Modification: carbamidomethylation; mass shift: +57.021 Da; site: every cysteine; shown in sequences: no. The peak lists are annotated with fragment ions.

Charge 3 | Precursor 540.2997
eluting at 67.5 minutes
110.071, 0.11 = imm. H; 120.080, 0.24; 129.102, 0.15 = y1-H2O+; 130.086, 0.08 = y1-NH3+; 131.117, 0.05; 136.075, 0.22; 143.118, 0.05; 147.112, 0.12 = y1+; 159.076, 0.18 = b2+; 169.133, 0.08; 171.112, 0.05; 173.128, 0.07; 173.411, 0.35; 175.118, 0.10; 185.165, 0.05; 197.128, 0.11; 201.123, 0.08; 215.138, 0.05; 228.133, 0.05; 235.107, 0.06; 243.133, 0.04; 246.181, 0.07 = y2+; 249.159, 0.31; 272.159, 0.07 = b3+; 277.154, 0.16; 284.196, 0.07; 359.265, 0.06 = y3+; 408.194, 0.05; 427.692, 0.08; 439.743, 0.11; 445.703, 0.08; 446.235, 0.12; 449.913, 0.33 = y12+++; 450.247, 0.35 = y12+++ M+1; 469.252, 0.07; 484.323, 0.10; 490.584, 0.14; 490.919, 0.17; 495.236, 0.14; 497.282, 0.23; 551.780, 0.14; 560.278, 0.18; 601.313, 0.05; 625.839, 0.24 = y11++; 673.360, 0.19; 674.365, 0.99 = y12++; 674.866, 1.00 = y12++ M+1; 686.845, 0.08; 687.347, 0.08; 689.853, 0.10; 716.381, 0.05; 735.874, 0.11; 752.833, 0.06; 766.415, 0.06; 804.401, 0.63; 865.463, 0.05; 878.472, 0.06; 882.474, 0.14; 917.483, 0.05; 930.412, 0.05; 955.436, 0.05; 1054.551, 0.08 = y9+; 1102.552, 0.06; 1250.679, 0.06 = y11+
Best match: TGLPPVTDENHVIVK (near certain, 99%)
Mass error: +2.9 ppm
Matched intensity: 41%
Backbone bonds with an ion: 7 of 14
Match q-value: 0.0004
Protein match: Microtubule-associated protein 2 (MAP2, P11137)
Protein positions: 845-859
Precursor neutral mass: 1617.877 Da
Stretches of unproven order: T1-G2, P5-V6, T7-V12
Another precursor seems to contribute: YIMLNPSSR (2+), giving 175.118 [y1+]; 277.154 [b2+]; 408.194 [b3+]; 446.235 [y4+]; 560.278 [y5+]; 673.360 [y6+]; 804.401 [y7+]; 917.483 [y8+]

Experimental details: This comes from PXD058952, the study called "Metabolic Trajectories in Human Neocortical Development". Organism of origin: Homo sapiens. The sample was digested using trypsin. How were the spectra acquired? On Orbitrap Fusion, using HCD.